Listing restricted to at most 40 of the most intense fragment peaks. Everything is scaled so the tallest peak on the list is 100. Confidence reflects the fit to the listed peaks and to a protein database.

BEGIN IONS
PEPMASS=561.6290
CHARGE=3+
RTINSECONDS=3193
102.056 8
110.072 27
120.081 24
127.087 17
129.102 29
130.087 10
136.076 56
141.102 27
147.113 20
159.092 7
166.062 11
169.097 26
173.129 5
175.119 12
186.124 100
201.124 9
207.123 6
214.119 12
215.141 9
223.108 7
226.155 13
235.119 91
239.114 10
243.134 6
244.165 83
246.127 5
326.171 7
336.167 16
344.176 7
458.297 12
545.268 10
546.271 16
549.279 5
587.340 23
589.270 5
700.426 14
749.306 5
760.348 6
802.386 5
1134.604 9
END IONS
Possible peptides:
1) NVPHTPSSYIETLPK (prob. 99%)
Modifications: none
Calculated mass: 1681.8675 Da
Precursor error: -1.4 ppm
Intensity explained: 73%
Bond coverage: 7 of 14
Protein: Nucleosome assembly protein 1-like 4 (NAP1L4, Q99733)
Position in protein: 47-61
Marked peaks:
  102.056 imm(E)
  110.072 imm(H)
  129.102 y1-18
  130.087 y1-17
  136.076 imm(Y)
  147.113 y1
  186.124 a2
  207.123 int(PH-28)
  214.119 b2
  215.141 int(TL)
  226.155 y2-18
  235.119 int(PH)
  239.114 int(HT)
  243.134 int(IE)
  244.165 y2
  336.167 int(PHT)
  458.297 y4
  549.279 b5
  587.340 y5
  700.426 y6
  802.386 b8-18
  1134.604 y10

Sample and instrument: Sample origin: Homo sapiens. The sample: material: colon tissue; method: LC-MS/MS, Q Exactive HF. Method used for fragmentation: HCD.